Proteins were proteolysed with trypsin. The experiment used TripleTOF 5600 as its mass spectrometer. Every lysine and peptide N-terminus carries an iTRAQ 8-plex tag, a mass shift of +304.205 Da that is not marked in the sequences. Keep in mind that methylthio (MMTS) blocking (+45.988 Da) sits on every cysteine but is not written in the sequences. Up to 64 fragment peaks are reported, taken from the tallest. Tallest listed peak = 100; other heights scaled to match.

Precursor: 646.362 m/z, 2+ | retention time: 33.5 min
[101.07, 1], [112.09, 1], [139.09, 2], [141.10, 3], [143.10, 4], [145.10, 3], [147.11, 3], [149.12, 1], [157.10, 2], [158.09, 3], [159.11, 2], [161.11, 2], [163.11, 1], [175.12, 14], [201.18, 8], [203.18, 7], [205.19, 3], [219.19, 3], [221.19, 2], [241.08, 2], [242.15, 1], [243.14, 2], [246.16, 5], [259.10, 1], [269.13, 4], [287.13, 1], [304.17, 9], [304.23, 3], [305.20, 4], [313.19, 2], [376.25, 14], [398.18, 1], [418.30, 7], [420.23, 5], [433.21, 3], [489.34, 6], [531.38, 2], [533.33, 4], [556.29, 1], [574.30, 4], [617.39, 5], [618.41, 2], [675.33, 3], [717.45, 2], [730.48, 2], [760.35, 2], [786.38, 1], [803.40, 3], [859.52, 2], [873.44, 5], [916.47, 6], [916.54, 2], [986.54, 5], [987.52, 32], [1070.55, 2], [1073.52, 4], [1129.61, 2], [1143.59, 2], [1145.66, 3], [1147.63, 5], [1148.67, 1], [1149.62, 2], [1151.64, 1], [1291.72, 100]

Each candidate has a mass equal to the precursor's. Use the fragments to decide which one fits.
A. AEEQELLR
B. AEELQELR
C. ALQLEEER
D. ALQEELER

C, namely ALQLEEER.

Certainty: 99%
Fragment assignments: immonium Q at 101.07, immonium R-NH3 at 112.09, y1-NH3 at 158.09, y1 at 175.12, y2-NH3 at 287.13, y2 at 304.17, b1 at 376.25, y3 at 433.21, b2 at 489.34, b3 at 617.39, y5 at 675.33, b4 at 730.48, y6-NH3 at 786.38, y6 at 803.40, b5 at 859.52, y7 at 916.47, precursor at 1291.72